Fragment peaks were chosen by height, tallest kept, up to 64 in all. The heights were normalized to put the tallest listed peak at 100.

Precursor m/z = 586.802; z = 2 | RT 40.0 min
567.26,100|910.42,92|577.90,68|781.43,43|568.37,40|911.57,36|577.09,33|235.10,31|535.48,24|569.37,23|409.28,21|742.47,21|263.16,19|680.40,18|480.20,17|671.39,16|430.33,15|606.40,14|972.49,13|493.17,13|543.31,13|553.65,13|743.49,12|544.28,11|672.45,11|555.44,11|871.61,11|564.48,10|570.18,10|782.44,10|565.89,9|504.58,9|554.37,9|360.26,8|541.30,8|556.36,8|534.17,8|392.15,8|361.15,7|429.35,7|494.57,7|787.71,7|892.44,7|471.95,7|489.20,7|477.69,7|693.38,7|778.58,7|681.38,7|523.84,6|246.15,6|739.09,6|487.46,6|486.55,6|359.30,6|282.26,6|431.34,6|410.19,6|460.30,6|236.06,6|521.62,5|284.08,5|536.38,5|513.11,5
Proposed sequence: YVETLSAYAR
Certainty: near certain, 99%
Mods: none; Chemical formula: C53H81N13O17; Theoretical neutral mass: 1171.5873 Da; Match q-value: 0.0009; Measured neutral mass: 1171.589 Da
Explained peaks:
m/z 235.10: a2
m/z 246.15: y2
m/z 263.16: b2
m/z 392.15: b3
m/z 409.28: y3
m/z 410.19: y3 iso1
m/z 480.20: y4
m/z 493.17: b4
m/z 567.26: y5
m/z 568.37: y5 iso1
m/z 577.90: prec-H2O^2
m/z 606.40: b5
m/z 680.40: y6
m/z 681.38: y6 iso1
m/z 693.38: b6
m/z 781.43: y7
m/z 782.44: y7 iso1
m/z 892.44: y8-H2O
m/z 910.42: y8
m/z 911.57: y8 iso1

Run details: The sample was sourced from Granulicella sp. Sample conditions: strain: WH15; genome: CP042596; material: cells (cytosolic protein extract); time: day 4 of growth; medium: PSYL5 medium. Digested with trypsin. Tandem mass spectra were obtained on LTQ Orbitrap Velos by means of CID fragmentation. Fragment m/z values are accurate only to about 0.5.